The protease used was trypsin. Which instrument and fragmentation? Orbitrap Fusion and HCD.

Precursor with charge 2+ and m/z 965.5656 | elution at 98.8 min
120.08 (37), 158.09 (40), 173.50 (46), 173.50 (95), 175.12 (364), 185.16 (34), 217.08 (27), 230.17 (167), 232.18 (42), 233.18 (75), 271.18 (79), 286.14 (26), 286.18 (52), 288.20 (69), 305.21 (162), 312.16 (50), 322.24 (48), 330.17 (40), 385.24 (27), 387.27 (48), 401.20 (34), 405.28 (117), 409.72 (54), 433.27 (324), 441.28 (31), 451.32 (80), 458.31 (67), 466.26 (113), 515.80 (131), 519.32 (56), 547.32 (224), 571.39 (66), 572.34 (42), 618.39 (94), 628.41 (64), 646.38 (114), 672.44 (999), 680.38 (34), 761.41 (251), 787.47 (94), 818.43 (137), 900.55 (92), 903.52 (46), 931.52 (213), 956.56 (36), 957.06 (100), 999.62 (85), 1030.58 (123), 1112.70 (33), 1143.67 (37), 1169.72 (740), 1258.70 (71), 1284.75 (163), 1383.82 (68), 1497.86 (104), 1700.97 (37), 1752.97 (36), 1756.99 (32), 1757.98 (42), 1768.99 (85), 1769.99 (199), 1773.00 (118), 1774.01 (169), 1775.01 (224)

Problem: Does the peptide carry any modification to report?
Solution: Yes, this peptide carries a TMTpro tag on the N-terminus.

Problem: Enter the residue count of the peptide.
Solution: 15 residues long.

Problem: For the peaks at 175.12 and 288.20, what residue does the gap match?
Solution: Spacing 113.08 -> leucine or isoleucine (L/I), residue mass 113.08.

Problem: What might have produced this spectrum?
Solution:
1. [+304.2071]-QNVDGLVLDTLAVIR: high, 99%

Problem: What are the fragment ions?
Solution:
mz,ion
175.12,y_1
288.20,y_2
387.27,y_3
458.31,y_4
571.39,y_5
672.44,y_6
787.47,y_7
900.55,y_8
999.62,y_9
1112.70,y_10
1169.72,y_11
1284.75,y_12
1383.82,y_13
1497.86,y_14
433.27,b_1
547.32,b_2
646.38,b_3
761.41,b_4
818.43,b_5
931.52,b_6
1030.58,b_7
1143.67,b_8
1258.70,b_9
158.09,y_1-NH3
271.18,y_2-NH3
441.28,y_4-NH3
405.28,a_1
519.32,a_2
618.39,a_3
903.52,a_6
956.56,parent-H2O²⁺
957.06,parent-NH3²⁺
217.08,internal DT
286.14,internal DGL
286.18,internal TLA
312.16,internal LDT-H2O
330.17,internal LDT
385.24,internal TLAV
401.20,internal DTLA
305.21,whole tag

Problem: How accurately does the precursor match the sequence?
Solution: The calculated m/z equals 965.5683; accordingly, the error equals -2.8 ppm.

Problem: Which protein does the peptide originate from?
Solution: Ring finger and SPRY domain containing 1 (Rspry1, A0A0G2K1G4), residues 98 to 112.